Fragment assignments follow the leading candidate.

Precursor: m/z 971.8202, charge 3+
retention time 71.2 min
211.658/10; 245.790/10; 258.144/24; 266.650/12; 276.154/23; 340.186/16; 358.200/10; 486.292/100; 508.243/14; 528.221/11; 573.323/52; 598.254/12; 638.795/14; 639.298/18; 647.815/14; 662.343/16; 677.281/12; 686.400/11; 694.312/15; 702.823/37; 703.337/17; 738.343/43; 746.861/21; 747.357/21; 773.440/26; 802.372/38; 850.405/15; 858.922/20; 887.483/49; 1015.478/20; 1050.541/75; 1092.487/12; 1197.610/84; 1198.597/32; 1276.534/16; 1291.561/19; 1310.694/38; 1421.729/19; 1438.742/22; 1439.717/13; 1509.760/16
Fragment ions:
  258.144 b5++
  276.154 y2+
  340.186 int. PIE
  486.292 y4+
  508.243 b9++
  528.221 int. EHFN
  573.323 y5+
  638.795 b11++
  639.298 b11++ isotope
  662.343 b6+
  686.400 y6+
  694.312 b12-NH3++
  702.823 b12++
  738.343 b13++
  773.440 y7+
  802.372 b14++
  850.405 b15-NH3++
  858.922 b15++
  887.483 y8+
  1015.478 b9+
  1050.541 y9+
  1197.610 y10+
  1310.694 y11+
  1421.729 y24++
  1438.742 y12+
Candidates, best first:
1. ALSDKFSEHFNQAQLFYNSLSPIEK [0.99]
Modified residues: none
Molecular formula: C133H197N33O41
Mass error: +1.5 ppm
Explained intensity: 76%
Bond coverage: 16 of 24
Protein's organism: Aspergillus brasiliensis
Measured neutral mass: 2912.439 Da
Residues the ladder does not order: L2-K5, S7-H9, F10-N11, P22-I23, E24-K25

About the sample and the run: Organism: Aspergillus brasiliensis CBS 101740. The sample: strain: CBS 101740; material: conidia; treatment: untreated control; dose: 0 J/cm2. Peptides were generated by digestion with trypsin. The mass spectrometer was Q Exactive HF.